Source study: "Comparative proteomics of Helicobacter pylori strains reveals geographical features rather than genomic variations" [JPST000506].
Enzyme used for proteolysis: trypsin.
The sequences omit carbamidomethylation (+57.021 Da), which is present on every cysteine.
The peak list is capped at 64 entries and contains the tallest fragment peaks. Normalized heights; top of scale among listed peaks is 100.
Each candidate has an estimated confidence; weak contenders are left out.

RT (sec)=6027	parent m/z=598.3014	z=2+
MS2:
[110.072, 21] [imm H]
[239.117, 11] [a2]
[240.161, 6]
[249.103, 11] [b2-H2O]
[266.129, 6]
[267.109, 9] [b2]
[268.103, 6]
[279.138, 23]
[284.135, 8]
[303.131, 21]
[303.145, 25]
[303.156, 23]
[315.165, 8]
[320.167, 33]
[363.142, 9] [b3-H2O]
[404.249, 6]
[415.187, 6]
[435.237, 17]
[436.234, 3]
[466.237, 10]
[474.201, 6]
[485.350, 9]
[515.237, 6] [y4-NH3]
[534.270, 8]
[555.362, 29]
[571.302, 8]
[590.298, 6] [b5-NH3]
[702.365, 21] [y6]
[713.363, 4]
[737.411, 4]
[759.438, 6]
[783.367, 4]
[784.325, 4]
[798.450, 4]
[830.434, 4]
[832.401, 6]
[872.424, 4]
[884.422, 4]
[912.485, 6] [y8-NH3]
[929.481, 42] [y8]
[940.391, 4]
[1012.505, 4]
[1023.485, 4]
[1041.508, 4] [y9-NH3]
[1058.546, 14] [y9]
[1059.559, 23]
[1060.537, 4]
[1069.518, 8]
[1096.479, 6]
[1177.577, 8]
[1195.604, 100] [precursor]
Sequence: HENIIGHGYR
Probability correct: 0.90
Also possible: n/a
Modifications: none
Error: -1.0 ppm
Matched intensity: 42%
Bonds covered: 3 of 9
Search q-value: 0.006
Source protein: Malate:quinone oxidoreductase (mqo, O24913)
Position in protein: 150-159